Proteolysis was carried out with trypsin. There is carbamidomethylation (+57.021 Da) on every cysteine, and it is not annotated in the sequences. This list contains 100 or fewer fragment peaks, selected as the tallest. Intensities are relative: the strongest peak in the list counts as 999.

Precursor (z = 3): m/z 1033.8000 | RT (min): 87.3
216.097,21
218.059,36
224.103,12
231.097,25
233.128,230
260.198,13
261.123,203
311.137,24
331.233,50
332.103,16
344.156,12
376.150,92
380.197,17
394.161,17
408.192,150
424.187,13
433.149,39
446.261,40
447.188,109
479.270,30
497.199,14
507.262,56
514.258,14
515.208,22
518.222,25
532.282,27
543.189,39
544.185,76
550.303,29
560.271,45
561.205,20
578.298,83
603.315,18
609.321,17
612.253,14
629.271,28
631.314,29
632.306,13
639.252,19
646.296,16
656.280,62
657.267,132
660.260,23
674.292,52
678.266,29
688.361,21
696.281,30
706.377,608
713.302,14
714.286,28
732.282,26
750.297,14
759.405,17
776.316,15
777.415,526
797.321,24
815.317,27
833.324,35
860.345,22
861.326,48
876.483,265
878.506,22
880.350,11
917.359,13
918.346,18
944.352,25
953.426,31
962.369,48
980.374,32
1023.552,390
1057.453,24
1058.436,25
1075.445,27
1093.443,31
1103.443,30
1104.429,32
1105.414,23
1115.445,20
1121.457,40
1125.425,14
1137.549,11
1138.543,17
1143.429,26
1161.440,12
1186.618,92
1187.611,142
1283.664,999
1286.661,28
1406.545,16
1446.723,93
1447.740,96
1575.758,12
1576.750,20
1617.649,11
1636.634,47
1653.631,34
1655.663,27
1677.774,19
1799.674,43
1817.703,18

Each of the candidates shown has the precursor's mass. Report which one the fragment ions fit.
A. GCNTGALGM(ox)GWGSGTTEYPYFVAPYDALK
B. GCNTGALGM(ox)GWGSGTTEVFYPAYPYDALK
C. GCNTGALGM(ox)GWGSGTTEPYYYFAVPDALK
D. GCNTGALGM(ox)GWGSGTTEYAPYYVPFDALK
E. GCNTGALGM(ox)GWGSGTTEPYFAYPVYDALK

Selected: A, GCNTGALGM(ox)GWGSGTTEYPYFVAPYDALK. How many b and y ions match? 18 for A, 14 for B, 14 for C, 13 for D and 14 for E.

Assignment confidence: 0.99
Fragment assignments: 216.10 is internal NT, 218.06 is b2, 231.10 is internal TE, 233.13 is internal YP-CO, 260.20 is y2, 261.12 is internal YP, 311.14 is internal YF, 331.23 is y3, 332.10 is b3, 344.16 is internal NTGA, 376.15 is internal PYD, 394.16 is internal TEY, 408.19 is internal PYF, 424.19 is internal YPY, 433.15 is b4, 446.26 is y4, 447.19 is internal APYD, 507.26 is internal PYFV, 543.19 is b6-H2O, 544.19 is b6-NH3, 560.27 is internal PYDAL, 561.21 is b6, 578.30 is internal PYFVA, 609.32 is y5, 646.30 is a7, 656.28 is b7-H2O, 657.27 is b7-NH3, 674.29 is b7, 688.36 is y6-H2O, 706.38 is y6, 713.30 is b8-H2O, 714.29 is b8-NH3, 759.41 is y7-H2O, 777.42 is y7, 860.35 is b9-H2O, 861.33 is b9-NH3, 876.48 is y8, 917.36 is b10-H2O, 918.35 is b10-NH3, 1023.55 is y9, 1057.45 is b11-CH4SO, 1103.44 is b11-H2O, 1104.43 is b11-NH3, 1121.46 is b11, 1161.44 is b12-NH3, 1186.62 is y10, 1283.66 is y11, 1406.55 is b15-NH3, 1446.72 is y12, 1575.76 is y13, 1576.75 is y13 iso1, 1636.63 is b17-NH3, 1799.67 is b18-NH3